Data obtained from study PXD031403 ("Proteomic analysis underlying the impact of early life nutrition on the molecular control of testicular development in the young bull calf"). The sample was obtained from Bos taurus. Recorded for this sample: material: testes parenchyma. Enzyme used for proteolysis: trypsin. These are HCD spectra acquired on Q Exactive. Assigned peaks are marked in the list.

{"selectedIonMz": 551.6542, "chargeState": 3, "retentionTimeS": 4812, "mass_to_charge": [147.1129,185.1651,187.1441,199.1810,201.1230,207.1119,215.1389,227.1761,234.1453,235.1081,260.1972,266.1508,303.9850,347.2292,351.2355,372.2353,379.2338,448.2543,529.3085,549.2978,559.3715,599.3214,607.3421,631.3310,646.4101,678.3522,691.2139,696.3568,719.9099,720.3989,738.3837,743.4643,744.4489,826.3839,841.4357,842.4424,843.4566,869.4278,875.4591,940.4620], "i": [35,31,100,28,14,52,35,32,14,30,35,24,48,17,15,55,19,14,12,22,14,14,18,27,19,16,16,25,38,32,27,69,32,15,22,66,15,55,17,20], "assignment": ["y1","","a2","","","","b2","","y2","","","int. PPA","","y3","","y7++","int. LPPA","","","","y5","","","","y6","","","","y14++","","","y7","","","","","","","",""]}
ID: TLPPAISTEPSVILSK
Certainty: 90%
Not ruled out: none
Modified residues: none | Calculated monoisotopic mass: 1651.9396 Da | Backbone bonds with an ion: 7 of 15 | Protein: Metadherin (MTDH, A0A3Q1MQI0) | Taxon: Bos taurus | Precursor neutral mass: 1651.941 Da
Looks chimeric with: YAMMFAELK [z=2] - 235.11 (b2), 260.20 (y2), 607.34 (y5), 738.38 (y6), 869.43 (y7), 940.46 (y8)